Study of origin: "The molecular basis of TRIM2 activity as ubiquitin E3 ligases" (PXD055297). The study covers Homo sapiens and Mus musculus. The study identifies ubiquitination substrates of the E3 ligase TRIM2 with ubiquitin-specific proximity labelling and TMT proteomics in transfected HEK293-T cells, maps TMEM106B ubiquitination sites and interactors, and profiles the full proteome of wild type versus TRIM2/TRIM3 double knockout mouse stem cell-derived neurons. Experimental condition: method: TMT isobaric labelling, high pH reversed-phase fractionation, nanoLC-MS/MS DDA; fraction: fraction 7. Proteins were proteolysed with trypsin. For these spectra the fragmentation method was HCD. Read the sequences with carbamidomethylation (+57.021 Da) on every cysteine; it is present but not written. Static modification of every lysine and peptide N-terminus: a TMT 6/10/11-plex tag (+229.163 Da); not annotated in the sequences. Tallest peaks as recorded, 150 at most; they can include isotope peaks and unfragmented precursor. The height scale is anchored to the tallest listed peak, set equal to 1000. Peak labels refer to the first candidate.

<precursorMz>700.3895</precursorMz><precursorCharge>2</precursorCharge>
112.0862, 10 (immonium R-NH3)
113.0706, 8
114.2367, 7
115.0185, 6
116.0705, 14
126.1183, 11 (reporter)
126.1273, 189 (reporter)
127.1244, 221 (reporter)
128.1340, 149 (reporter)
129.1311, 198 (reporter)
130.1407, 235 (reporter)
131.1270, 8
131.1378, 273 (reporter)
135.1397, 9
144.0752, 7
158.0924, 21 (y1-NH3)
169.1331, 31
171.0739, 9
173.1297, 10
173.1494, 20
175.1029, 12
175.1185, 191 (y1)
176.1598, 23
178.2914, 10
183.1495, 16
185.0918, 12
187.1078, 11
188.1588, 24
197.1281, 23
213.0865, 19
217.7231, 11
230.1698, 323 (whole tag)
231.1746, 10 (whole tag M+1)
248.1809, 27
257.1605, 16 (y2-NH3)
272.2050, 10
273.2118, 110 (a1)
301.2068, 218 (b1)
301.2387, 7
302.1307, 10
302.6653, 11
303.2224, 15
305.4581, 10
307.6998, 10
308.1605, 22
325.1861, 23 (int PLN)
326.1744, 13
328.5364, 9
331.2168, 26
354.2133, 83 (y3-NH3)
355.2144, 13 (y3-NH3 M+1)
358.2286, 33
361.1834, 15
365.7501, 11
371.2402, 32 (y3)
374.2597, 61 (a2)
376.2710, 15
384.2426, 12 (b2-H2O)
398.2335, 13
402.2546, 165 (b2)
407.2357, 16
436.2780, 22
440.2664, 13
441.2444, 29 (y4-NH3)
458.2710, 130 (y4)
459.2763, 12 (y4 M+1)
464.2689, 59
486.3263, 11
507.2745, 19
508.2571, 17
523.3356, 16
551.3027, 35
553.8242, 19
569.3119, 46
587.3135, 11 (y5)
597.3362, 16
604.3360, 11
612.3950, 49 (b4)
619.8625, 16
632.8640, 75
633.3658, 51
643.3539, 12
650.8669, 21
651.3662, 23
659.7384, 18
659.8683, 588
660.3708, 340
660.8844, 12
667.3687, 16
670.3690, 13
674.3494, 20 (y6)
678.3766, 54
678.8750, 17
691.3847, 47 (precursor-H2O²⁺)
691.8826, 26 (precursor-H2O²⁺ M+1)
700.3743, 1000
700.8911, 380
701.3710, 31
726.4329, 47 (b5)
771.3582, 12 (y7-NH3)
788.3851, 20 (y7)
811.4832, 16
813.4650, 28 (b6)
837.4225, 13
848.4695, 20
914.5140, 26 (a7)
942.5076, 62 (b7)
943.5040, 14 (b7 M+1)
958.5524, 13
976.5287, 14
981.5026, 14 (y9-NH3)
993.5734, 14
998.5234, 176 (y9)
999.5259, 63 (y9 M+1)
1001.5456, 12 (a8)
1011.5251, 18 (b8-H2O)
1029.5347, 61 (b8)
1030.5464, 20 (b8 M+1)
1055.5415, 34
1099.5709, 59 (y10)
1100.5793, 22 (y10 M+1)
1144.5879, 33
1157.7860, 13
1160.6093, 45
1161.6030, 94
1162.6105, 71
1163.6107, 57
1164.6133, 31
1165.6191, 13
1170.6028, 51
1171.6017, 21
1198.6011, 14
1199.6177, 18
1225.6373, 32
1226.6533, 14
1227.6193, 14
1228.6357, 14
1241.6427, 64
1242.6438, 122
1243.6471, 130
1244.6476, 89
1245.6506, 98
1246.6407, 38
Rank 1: ATPLNSESPVR [0.99]
Molecular formula: C57[13C]4H103N16[15N]O20
Matched intensity: 43%
Backbone bonds with an ion: 8 of 10
Protein's organism: Mus musculus
Residues the ladder does not order: P3-L4, P9-V10